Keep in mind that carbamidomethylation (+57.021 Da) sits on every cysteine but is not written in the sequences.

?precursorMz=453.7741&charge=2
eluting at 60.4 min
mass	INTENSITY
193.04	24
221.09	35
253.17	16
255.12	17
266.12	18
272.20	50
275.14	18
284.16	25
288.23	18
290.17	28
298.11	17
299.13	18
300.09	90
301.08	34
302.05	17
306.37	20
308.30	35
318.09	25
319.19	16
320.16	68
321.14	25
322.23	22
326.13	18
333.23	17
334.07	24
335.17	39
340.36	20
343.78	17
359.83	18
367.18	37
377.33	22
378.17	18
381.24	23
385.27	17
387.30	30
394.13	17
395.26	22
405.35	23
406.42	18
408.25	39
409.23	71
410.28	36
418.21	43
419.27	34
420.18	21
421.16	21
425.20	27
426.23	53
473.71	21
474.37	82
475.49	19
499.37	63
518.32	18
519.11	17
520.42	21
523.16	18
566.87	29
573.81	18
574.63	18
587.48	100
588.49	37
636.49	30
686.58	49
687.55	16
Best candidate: SAFLTVIR
Chance of being right: 90%
Theoretical neutral mass: 905.5335 Da
Precursor mass error: +0.2 ppm
Matched intensity: 4%
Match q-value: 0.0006
Protein match: Dispersed protein family protein 1 (DGF-1) (TCDM_10792, V5D2D2)
Residues: 565-572
Precursor neutral mass: 905.534 Da
Order taken from the database: S1-T5, V6-R8
Peak assignments:
y(2) or b(3)-H2O	288.23
y(3)	387.30
b(5)	520.42

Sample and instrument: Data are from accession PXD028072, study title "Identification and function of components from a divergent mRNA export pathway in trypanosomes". Sampled organism(s): Trypanosoma cruzi Dm28c. Recorded for this sample: strain: Dm28c; treatment: pull-down bait TceIF4AIII. Enzymatic digestion was performed using trypsin. MS used: LTQ Orbitrap XL ETD. Fragment m/z values are accurate only to about 0.5.